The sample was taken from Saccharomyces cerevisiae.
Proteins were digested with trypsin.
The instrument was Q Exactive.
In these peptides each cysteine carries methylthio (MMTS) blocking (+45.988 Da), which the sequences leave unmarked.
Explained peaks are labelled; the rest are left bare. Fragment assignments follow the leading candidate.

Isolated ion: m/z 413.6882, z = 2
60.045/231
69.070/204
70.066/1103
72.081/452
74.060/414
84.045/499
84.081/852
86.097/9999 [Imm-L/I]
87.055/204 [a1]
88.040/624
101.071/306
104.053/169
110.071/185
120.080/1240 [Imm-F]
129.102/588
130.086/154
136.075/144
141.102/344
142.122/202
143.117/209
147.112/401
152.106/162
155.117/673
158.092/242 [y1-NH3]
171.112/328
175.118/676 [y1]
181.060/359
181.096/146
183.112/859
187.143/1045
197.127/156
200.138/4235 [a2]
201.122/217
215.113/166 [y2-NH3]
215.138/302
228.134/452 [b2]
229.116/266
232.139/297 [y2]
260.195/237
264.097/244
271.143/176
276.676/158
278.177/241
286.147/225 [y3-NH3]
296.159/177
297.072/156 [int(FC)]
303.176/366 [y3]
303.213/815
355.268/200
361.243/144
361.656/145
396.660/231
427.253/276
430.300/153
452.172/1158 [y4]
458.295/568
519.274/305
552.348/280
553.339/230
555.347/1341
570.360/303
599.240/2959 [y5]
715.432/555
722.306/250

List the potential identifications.
NIFCAGR - confident, 99%

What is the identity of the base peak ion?
Peak m/z 86.097 -> Imm-L/I: the immonium ion of leucine or isoleucine.

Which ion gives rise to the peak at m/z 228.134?
The peak at m/z 228.134 is assigned to b2, which represents the first 2 residues (NI), charge 1+.

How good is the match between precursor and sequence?
From the calculated m/z, 413.6886, an error of -0.9 ppm follows.

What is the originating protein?
T-complex protein 1 subunit eta (CCT7, P42943), residues 311 to 317.